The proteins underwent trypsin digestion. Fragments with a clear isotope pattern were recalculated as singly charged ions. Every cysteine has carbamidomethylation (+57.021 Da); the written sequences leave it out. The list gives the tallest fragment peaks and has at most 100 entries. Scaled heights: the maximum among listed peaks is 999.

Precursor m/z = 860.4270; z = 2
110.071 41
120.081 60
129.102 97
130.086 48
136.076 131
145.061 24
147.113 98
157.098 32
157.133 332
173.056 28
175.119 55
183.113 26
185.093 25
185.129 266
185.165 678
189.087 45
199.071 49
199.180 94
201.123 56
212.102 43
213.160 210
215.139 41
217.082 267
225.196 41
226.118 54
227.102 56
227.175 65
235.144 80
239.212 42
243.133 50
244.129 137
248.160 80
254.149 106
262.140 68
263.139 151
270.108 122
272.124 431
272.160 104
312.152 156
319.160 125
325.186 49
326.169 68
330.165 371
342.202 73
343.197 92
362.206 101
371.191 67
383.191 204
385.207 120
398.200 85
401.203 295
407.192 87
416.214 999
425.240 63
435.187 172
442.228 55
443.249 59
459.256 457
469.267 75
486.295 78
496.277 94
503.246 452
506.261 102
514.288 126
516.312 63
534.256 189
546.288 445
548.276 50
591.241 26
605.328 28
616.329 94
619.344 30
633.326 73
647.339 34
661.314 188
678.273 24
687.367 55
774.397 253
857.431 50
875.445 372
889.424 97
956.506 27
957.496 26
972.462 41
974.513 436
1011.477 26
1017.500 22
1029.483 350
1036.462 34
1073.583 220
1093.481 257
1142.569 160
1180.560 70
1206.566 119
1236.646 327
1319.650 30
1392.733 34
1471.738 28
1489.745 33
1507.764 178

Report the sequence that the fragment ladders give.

For the precursor at m/z 860.4270 in charge state 2+, the neutral mass is 1718.839 Da.

For the y series, read from the C-terminus and start from water plus a proton (19.018):
y1 147.113: +128.095 = K
y2 262.140: +115.027 = D
y3 319.160: +57.020 = G
y4 416.214: +97.054 = P
y5 503.246: +87.032 = S
y6 616.329: +113.083 = L/I
y7 687.367: +71.038 = A
y8 774.397: +87.030 = S
y9 889.424: +115.027 = D
y10 1036.462: +147.038 = M(+15.99)
y11 1093.481: +57.019 = G
y12 1206.566: +113.085 = L/I
y13 1319.650: +113.084 = L/I
Last y -> MH+ (whole peptide): 400.20 = a gap that this step does not resolve

b ladder as read from the N-terminus, with a proton (1.007) as the base:
b2 185.129: +184.122 = a gap, perhaps A + L/I
b3 272.160: +87.031 = S
b4 401.203: +129.043 = E
b5 514.288: +113.085 = L/I

Result: (184.122 Da)SELLGM(+15.99)DSALSPGDK, incomplete where a mass is shown. Leu and Ile weigh the same, so both are written L.

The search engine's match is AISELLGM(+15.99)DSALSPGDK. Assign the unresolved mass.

- AI: calculated 184.121, observed 184.122
Whole peptide: calculated 1718.840 Da, measured 1718.839.

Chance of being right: 99%
Matched peaks: 129.102 [y1-18] | 130.086 [y1-17] | 147.113 [y1] | 157.133 [a2] | 185.129 [b2] | 244.129 [y2-18] | 254.149 [b3-18] | 262.140 [y2] | 270.108 [int(PGD)] | 272.160 [b3] | 319.160 [y3] | 330.165 [int(ISE)] | 383.191 [b4-18] | 398.200 [y4-18] | 401.203 [b4] | 416.214 [y4] | 443.249 [int(ISEL)] | 486.295 [a5] | 496.277 [b5-18] | 503.246 [y5] | 514.288 [b5] | 616.329 [y6] | 687.367 [y7] | 774.397 [y8] | 889.424 [y9] | 972.462 [y10-64] | 1029.483 [y11-64] | 1036.462 [y10] | 1093.481 [y11] | 1142.569 [y12-64] | 1206.566 [y12] | 1319.650 [y13]